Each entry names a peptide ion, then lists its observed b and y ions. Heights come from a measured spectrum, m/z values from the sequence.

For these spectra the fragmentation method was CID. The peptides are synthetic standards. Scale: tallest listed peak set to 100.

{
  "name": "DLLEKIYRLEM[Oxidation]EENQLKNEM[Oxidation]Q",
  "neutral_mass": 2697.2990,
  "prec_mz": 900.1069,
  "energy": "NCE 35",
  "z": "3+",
  "peaks": {"1920.94": [1, "b15+"], "1823.83": [1, "y14+"], "1792.88": [1, "b14+"], "1678.84": [3, "b13+"], "1667.73": [2, "y13+"], "1554.64": [2, "y12+"], "1549.79": [3, "b12+"], "1425.60": [5, "y11+"], "1420.75": [3, "b11+"], "1292.14": [5, "y20++"], "1278.56": [8, "y10+"], "1276.62": [100, "b20++"], "1273.72": [16, "b10+"], "1235.60": [20, "y19++"], "1203.10": [84, "b19++"], "1179.06": [45, "y18++"], "1149.52": [9, "y9+"], "1144.67": [11, "b9+"], "1138.58": [34, "b18++"], "1114.54": [61, "y17++"], "1081.56": [61, "b17++"], "1050.49": [69, "y16++"], "1031.59": [11, "b8+"], "1020.48": [31, "y8+"], "1017.51": [82, "b16++"], "993.95": [26, "y15++"], "960.97": [73, "b15++"], "912.42": [5, "y14++"], "906.43": [7, "y7+"], "875.49": [16, "b7+"], "839.92": [79, "b13++"], "834.37": [11, "y13++"], "778.38": [43, "y6+"], "777.82": [1, "y12++"], "775.40": [27, "b12++"], "713.30": [13, "y11++"], "712.42": [26, "b6+"], "710.88": [10, "b11++"], "665.29": [46, "y5+"], "637.36": [19, "b10++"], "599.34": [6, "b5+"], "575.26": [1, "y9++"], "572.84": [6, "b9++"], "537.20": [13, "y4+"], "516.30": [10, "b8++"], "471.24": [13, "b4+"], "438.25": [2, "b7++"], "423.15": [3, "y3+"], "342.20": [10, "b3+"], "333.15": [1, "y5++"], "300.17": [1, "b5++"], "294.11": [12, "y2+"]}
}

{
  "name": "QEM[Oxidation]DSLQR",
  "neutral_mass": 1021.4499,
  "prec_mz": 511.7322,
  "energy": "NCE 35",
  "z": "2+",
  "peaks": {"894.40": [1, "y7+"], "848.35": [1, "b7+"], "765.36": [3, "y6+"], "720.29": [1, "b6+"], "618.32": [6, "y5+"], "607.20": [1, "b5+"], "520.17": [1, "b4+"], "503.29": [100, "y4+"], "447.70": [2, "y7++"], "416.26": [5, "y3+"], "405.14": [1, "b3+"], "383.18": [5, "y6++"], "309.66": [1, "y5++"], "303.18": [11, "y2+"], "258.11": [1, "b2+"], "252.15": [1, "y4++"], "175.12": [5, "y1+"]}
}

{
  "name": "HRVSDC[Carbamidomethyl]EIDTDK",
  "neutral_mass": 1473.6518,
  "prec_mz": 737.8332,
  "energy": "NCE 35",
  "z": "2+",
  "peaks": {"1337.60": [1, "y11+"], "1328.55": [21, "b11+"], "1213.53": [7, "b10+"], "1181.50": [11, "y10+"], "1112.48": [70, "b9+"], "1082.43": [3, "y9+"], "997.45": [28, "b8+"], "995.40": [4, "y8+"], "884.37": [35, "b7+"], "880.37": [66, "y7+"], "755.33": [2, "b6+"], "720.34": [30, "y6+"], "669.30": [4, "y11++"], "664.78": [69, "b11++"], "607.27": [11, "b10++"], "595.29": [100, "b5+"], "591.30": [16, "y5+"], "591.25": [16, "y10++"], "556.74": [21, "b9++"], "541.72": [1, "y9++"], "499.23": [8, "b8++"], "498.20": [3, "y8++"], "480.27": [3, "b4+"], "478.21": [20, "y4+"], "442.69": [8, "b7++"], "440.69": [1, "y7++"], "393.24": [2, "b3+"], "363.19": [36, "y3+"], "294.17": [7, "b2+"], "262.14": [7, "y2+"]}
}

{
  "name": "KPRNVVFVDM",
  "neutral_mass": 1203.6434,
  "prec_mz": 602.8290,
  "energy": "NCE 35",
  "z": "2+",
  "peaks": {"1076.56": [3, "y9+"], "1055.60": [2, "b9+"], "979.50": [2, "y8+"], "940.57": [10, "b8+"], "841.50": [12, "b7+"], "823.40": [1, "y7+"], "709.36": [1, "y6+"], "694.44": [17, "b6+"], "610.29": [1, "y5+"], "595.37": [3, "b5+"], "528.30": [100, "b9++"], "511.22": [6, "y4+"], "496.30": [1, "b4+"], "490.26": [3, "y8++"], "470.79": [52, "b8++"], "421.26": [15, "b7++"], "382.26": [1, "b3+"], "364.15": [2, "y3+"], "347.72": [2, "b6++"], "298.19": [1, "b5++"], "265.09": [7, "y2+"], "226.15": [1, "b2+"]}
}

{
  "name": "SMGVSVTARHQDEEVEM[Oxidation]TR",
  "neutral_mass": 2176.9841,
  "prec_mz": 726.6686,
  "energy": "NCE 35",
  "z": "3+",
  "peaks": {"1398.64": [1, "b13+"], "1289.54": [1, "y10+"], "1269.60": [1, "b12+"], "1154.57": [1, "b11+"], "1152.48": [1, "y9+"], "1045.98": [1, "y18++"], "1026.51": [4, "b10+"], "1024.43": [5, "y8+"], "1002.44": [1, "b18++"], "980.46": [51, "y17++"], "951.95": [9, "y16++"], "909.40": [9, "y7+"], "902.42": [100, "y15++"], "889.46": [3, "b9+"], "878.40": [3, "b16++"], "858.90": [20, "y14++"], "813.88": [4, "b15++"], "809.37": [35, "y13++"], "780.36": [3, "y6+"], "764.35": [6, "b14++"], "758.84": [9, "y12++"], "733.35": [1, "b8+"], "699.83": [7, "b13++"], "662.32": [3, "b7+"], "651.31": [5, "y5+"], "645.27": [4, "y10++"], "635.30": [11, "b12++"], "577.79": [3, "b11++"], "576.75": [1, "y9++"], "561.27": [1, "b6+"], "552.24": [4, "y4+"], "512.72": [1, "y8++"], "462.20": [1, "b5+"], "455.20": [1, "y7++"], "445.23": [1, "b9++"], "423.20": [1, "y3+"], "375.17": [3, "b4+"], "326.16": [1, "y5++"], "276.17": [7, "y2+"], "276.10": [7, "b3+"], "219.08": [2, "b2+"]}
}

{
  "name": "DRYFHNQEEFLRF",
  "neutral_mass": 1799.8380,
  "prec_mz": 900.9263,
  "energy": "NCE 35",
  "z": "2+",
  "peaks": {"1635.77": [1, "b12+"], "1529.72": [3, "y11+"], "1479.67": [1, "b11+"], "1366.65": [3, "y10+"], "1366.58": [3, "b10+"], "1219.59": [10, "y9+"], "1219.51": [10, "b9+"], "1090.47": [7, "b8+"], "1082.53": [5, "y8+"], "968.48": [2, "y7+"], "961.43": [2, "b7+"], "843.41": [100, "y12++"], "840.43": [3, "y6+"], "833.37": [2, "b6+"], "818.39": [20, "b12++"], "765.36": [1, "y11++"], "740.34": [3, "b11++"], "719.33": [4, "b5+"], "711.38": [8, "y5+"], "683.83": [4, "y10++"], "683.79": [4, "b10++"], "610.30": [7, "y9++"], "610.26": [7, "b9++"], "582.34": [9, "y4+"], "582.27": [9, "b4+"], "545.74": [2, "b8++"], "481.22": [1, "b7++"], "435.27": [2, "y3+"], "435.20": [2, "b3+"], "417.19": [1, "b6++"], "322.19": [1, "y2+"], "272.14": [1, "b2+"]}
}

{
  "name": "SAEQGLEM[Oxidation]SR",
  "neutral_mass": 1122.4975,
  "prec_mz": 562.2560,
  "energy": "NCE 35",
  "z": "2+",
  "peaks": {"965.44": [8, "y8+"], "949.39": [7, "b9+"], "862.36": [14, "b8+"], "836.39": [39, "y7+"], "715.33": [11, "b7+"], "708.33": [100, "y6+"], "651.31": [23, "y5+"], "586.28": [20, "b6+"], "538.23": [74, "y4+"], "518.74": [5, "y9++"], "483.22": [53, "y8++"], "473.20": [10, "b5+"], "418.70": [24, "y7++"], "416.18": [25, "b4+"], "409.19": [38, "y3+"], "354.67": [3, "y6++"], "288.12": [16, "b3+"], "262.15": [18, "y2+"], "175.12": [3, "y1+"], "159.08": [1, "b2+"]}
}

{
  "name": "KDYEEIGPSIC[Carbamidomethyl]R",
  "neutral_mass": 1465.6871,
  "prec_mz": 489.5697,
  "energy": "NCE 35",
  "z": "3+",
  "peaks": {"1060.51": [1, "y9+"], "1019.47": [1, "b9+"], "835.38": [41, "b7+"], "802.42": [1, "y7+"], "778.36": [52, "b6+"], "689.34": [21, "y6+"], "669.80": [2, "y11++"], "665.28": [35, "b5+"], "646.79": [2, "b11++"], "632.32": [55, "y5+"], "612.29": [1, "y10++"], "566.78": [2, "b10++"], "536.24": [5, "b4+"], "535.27": [13, "y4+"], "530.76": [1, "y9++"], "510.24": [7, "b9++"], "466.72": [4, "b8++"], "466.24": [1, "y8++"], "448.23": [13, "y3+"], "418.20": [68, "b7++"], "407.19": [1, "b3+"], "401.72": [12, "y7++"], "389.68": [15, "b6++"], "345.17": [75, "y6++"], "335.15": [8, "y2+"], "333.14": [2, "b5++"], "316.66": [100, "y5++"], "268.14": [1, "y4++"], "244.13": [1, "b2+"], "224.62": [1, "y3++"], "204.10": [1, "b3++"], "175.12": [3, "y1+"]}
}

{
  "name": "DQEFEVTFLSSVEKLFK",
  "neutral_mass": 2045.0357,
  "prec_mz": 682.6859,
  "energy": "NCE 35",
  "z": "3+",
  "peaks": {"1526.85": [1, "y13+"], "1397.80": [1, "y12+"], "1382.65": [1, "b12+"], "1298.74": [1, "y11+"], "1283.58": [1, "b11+"], "1109.52": [1, "b9+"], "1050.62": [1, "y9+"], "996.43": [1, "b8+"], "966.01": [1, "y16++"], "950.47": [4, "b16++"], "937.54": [2, "y8+"], "901.98": [100, "y15++"], "876.94": [3, "b15++"], "850.50": [3, "y7+"], "849.36": [1, "b7+"], "837.46": [47, "y14++"], "820.40": [2, "b14++"], "763.93": [14, "y13++"], "748.31": [2, "b6+"], "699.41": [9, "y12++"], "664.40": [63, "y5+"], "649.87": [8, "y11++"], "599.35": [6, "y10++"], "535.36": [3, "y4+"], "520.20": [2, "b4+"], "469.27": [2, "y8++"], "407.27": [1, "y3+"], "382.24": [1, "y6++"], "373.14": [4, "b3+"], "294.18": [1, "y2+"], "268.18": [1, "y4++"], "244.09": [5, "b2+"], "204.14": [1, "y3++"]}
}